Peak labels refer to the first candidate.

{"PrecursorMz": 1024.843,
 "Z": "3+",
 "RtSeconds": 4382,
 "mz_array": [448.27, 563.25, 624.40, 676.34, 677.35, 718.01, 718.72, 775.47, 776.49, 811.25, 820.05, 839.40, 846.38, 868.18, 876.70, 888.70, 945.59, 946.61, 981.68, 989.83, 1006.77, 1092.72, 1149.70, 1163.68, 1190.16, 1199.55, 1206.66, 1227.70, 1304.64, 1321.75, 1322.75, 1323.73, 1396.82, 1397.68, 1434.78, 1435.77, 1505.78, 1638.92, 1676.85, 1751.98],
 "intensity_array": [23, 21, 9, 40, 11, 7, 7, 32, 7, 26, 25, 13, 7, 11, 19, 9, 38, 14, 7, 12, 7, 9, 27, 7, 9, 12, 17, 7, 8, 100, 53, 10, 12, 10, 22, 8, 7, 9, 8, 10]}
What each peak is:
1321.75  y13
1322.75  y13+i
676.34  y6
945.59  y9
775.47  y7
1149.70  y11
820.05  b18^2
448.27  y4
1434.78  y14
563.25  y5
876.70  b19^2
1206.66  y12
946.61  y9+i
839.40  b8 or y17^2
1396.82  b15
1199.55  b26^2
677.35  y6+i
1397.68  b15+i
1751.98  b19
888.70  y8
1092.72  y10
1190.16  b26-H2O^2
1638.92  b18
1676.85  y17
776.49  y7+i
1505.78  y15
718.01  y14^2
Candidates, best first: {"GMSLVTLHN(deam)GGGTGIGNAIN(deam)GGFGLVLDGSER": 0.70}

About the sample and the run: Sample: Cutibacterium granulosum DSM 20700. Protease: trypsin. Instrument: Orbitrap Fusion Lumos; fragmentation: CID. Fragment tolerance: 0.5 m/z.